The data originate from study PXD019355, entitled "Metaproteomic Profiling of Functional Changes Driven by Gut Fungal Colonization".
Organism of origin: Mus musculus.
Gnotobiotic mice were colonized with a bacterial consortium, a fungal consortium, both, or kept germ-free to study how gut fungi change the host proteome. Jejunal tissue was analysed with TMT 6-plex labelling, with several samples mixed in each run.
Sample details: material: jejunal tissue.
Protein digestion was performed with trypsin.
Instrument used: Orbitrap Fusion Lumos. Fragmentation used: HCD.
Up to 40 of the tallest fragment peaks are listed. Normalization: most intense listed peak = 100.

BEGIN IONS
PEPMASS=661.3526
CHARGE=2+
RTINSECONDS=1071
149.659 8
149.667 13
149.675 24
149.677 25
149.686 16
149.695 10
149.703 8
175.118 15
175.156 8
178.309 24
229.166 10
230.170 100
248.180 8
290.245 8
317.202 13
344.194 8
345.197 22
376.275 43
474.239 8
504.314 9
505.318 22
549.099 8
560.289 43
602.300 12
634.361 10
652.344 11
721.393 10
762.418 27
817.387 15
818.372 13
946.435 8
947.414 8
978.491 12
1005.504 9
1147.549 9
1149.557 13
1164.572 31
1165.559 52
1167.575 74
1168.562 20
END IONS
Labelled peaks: 376.275 y1 +K(tmt) | 505.318 y2 +E | 634.361 y3 +E | 762.418 y4 +Q | 1005.504 y7 +AGD | 317.202 b1 +(tmt)-S | 560.289 b4 +AGD | 817.387 b6 +QE | 946.435 b7 +E | 652.344 precursor-H2O++ | 230.170 cleaved tag
Shortlist: {"(tmt)-SAGDQEEK(tmt)": "very high"}
Theoretical neutral mass: 1320.6927 Da; Precursor mass error: -1.6 ppm; Backbone bonds with an ion: 5 of 7; Taxon: Mus musculus; Termini: one end was not made by the enzyme